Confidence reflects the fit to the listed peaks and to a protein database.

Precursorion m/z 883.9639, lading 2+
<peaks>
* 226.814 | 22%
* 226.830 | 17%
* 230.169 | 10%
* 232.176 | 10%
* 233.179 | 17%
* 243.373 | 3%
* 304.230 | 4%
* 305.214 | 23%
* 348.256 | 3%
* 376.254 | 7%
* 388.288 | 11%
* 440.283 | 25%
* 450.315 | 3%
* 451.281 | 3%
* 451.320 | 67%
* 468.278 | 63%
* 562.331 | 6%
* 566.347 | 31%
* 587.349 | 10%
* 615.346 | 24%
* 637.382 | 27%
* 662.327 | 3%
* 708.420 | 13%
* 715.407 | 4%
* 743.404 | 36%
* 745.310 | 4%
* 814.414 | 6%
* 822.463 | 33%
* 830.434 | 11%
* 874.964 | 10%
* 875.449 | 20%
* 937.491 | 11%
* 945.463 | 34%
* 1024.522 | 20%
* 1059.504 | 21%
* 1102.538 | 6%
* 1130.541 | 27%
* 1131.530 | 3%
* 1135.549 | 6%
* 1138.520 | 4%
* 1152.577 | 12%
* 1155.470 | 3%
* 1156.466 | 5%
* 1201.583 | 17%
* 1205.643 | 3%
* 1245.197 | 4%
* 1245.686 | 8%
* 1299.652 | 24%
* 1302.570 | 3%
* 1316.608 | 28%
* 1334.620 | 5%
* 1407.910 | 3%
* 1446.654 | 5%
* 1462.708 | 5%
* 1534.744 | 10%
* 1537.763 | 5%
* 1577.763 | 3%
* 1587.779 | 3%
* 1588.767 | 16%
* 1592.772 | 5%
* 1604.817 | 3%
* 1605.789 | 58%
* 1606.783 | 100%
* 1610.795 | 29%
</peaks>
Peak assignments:
451.32,y1
468.28,b1
743.40,b3
945.46,b5
822.46,y5
566.35,y2
1316.61,b9
637.38,y3
1130.54,b7
440.28,a1
615.35,b2
1299.65,y9
305.21,intact tag
1059.50,b6
1024.52,y7
875.45,precursor-NH3^2
1201.58,b8
708.42,y4
1152.58,y8
937.49,y6
830.43,b4
874.96,precursor-H2O^2
587.35,a2
1135.55,y8-NH3
715.41,a3
Plausible peptides:
* (tmtpro)-YFQSDNAADK(tmtpro) (confident)
Molecular formula: C66[13C]14H121N15[15N]4O25; Share of listed intensity explained: 59%; Backbone bonds with an ion: 9 of 9; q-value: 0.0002

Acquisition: Digested with trypsin. Which instrument? Orbitrap Fusion Lumos.